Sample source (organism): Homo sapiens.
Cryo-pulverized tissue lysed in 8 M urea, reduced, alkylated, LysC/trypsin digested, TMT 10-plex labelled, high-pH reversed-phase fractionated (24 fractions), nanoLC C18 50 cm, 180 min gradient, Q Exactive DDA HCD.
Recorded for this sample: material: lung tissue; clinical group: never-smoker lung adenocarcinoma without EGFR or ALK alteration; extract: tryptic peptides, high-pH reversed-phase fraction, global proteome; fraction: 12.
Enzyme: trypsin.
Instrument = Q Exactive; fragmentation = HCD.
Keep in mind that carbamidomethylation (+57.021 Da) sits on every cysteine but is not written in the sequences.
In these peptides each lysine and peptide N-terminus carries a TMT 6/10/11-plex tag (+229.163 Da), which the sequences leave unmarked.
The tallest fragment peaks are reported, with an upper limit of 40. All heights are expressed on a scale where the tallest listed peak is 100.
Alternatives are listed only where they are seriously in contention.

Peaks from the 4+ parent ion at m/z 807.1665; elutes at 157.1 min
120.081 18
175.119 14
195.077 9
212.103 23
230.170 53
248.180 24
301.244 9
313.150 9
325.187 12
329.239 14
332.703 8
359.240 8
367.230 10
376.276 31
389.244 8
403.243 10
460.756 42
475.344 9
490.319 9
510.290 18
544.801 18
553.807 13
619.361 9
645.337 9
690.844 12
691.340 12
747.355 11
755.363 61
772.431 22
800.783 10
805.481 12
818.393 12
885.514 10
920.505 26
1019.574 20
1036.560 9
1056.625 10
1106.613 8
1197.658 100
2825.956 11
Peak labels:
- 175.119: y1 +R
- 359.240: y3 +AL
- 772.431: y7
- 885.514: y8 +I
- 1197.658: y11 +PSQ
- 367.230: b1 +H
- 805.481: b5-CH4SO
- 920.505: b6-CH4SO
- 1019.574: b7-CH4SO
- 313.150: int PSQ
- 230.170: intact tag
Peptide: HLM[Oxidation]ELDVSCNEIQTIPSQIGNLEALR
Assignment confidence: 60%
Runners-up: -
Precursor neutral mass: 3224.637 Da